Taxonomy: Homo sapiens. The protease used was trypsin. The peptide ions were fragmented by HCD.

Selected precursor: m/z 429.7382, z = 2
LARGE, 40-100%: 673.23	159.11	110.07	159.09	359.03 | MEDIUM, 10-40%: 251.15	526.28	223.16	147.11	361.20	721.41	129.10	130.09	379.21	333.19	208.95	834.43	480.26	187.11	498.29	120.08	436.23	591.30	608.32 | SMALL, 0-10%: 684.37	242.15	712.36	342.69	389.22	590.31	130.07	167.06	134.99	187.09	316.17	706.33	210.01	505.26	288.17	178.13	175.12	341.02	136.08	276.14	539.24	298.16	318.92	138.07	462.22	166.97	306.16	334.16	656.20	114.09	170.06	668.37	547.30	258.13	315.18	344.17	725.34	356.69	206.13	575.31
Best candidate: HLQFWK
Estimated probability: 99%
Mods: none | Formula: C43H59N11O8 | Calculated monoisotopic mass: 857.4548 Da | Error: +8.2 ppm | Matched intensity: 58% | Cleavages seen: 5 of 5 | Order not fixed by the main ion series: none
Peaks accounted for:
m/z 110.07: H immonium
m/z 120.08: F immonium
m/z 129.10: y1-H2O
m/z 130.09: y1-NH3
m/z 147.11: y1
m/z 159.09: W immonium
m/z 223.16: a2
m/z 242.15: int(LQ)
m/z 251.15: b2
m/z 276.14: int(QF)
m/z 306.16: int(FW-CO)
m/z 315.18: y2-H2O
m/z 316.17: y2-NH3
m/z 333.19: y2
m/z 334.16: int(FW)
m/z 356.69: b5 2+
m/z 361.20: b3-H2O
m/z 379.21: b3
m/z 389.22: int(LQF)
m/z 462.22: int(QFW)
m/z 480.26: y3
m/z 498.29: a4
m/z 526.28: b4
m/z 575.31: int(LQFW)
m/z 590.31: y4-H2O
m/z 591.30: y4-NH3
m/z 608.32: y4
m/z 684.37: a5
m/z 712.36: b5
m/z 721.41: y5